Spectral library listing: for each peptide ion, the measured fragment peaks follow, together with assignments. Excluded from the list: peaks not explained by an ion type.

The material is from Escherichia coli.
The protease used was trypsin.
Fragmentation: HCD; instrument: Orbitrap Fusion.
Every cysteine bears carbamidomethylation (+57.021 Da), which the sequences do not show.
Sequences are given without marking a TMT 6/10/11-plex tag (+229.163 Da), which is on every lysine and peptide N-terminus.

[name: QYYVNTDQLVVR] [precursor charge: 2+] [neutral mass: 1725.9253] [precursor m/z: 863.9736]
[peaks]
(136.08 182) [imm Y] (175.12 422) [y(1)] (330.24 283) [a(1)] (358.23 895) [b(1)] (493.30 176) [a(2)] (521.30 404) [b(2)] (614.40 999) [y(5)] (684.36 251) [b(3)] (783.43 345) [b(4)] (897.47 165) [b(5)]
(944.51 258) [y(8)] (1043.58 225) [y(9)] (1113.54 476) [b(7)] (1206.65 358) [y(10)] (1241.60 190) [b(8)] (1369.71 412) [y(11)]
Posterior probability: 0.99

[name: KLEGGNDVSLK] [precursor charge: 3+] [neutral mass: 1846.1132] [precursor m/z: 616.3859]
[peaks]
(376.28 794) [y(1)] (415.29 219) [b(3)^2+] (489.37 128) [y(2)] (576.40 468) [y(3)] (586.84 999) [b(7)^2+] (610.71 338) [p-17^3+] (636.38 125) [b(8)^2+] (636.88 166) [b(8)^2+ iso1] (675.46 216) [y(4)]
Posterior probability: 0.99